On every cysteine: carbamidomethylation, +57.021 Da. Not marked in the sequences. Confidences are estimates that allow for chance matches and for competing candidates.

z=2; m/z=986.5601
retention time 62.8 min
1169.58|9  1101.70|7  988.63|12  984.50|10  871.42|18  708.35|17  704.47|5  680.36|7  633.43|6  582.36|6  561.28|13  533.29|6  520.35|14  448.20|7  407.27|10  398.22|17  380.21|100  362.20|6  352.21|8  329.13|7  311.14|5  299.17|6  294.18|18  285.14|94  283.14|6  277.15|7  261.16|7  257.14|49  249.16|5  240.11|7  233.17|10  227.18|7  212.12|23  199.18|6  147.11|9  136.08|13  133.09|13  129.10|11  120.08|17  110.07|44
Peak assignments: 110.07 imm H, 120.08 imm F, 129.10 y1-H2O, 136.08 imm Y, 147.11 y1, 199.18 internal IL-CO, 227.18 internal IL, 233.17 internal FI-CO, 257.14 a2, 261.16 internal FI, 277.15 y2-NH3, 283.14 internal YF-CO, 285.14 b2, 294.18 y2, 299.17 internal LGQ, 311.14 internal YF, 380.21 b3-H2O, 398.22 b3, 407.27 y3, 520.35 y4, 533.29 a4, 561.28 b4, 633.43 y5, 680.36 a5, 704.47 y6, 708.35 b5, 871.42 b6, 984.50 b7, 988.63 y9, 1101.70 y10, 1169.58 b9
Candidates, best first:
* HFIYFYLGQVAILLFK (99%)
Mods: none; Chemical formula: C102H146N20O20; Share of listed intensity explained: 87%; Cleavages seen: 13 of 15

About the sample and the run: Origin (species): Homo sapiens. Protease used: trypsin. Fragmentation technique: HCD.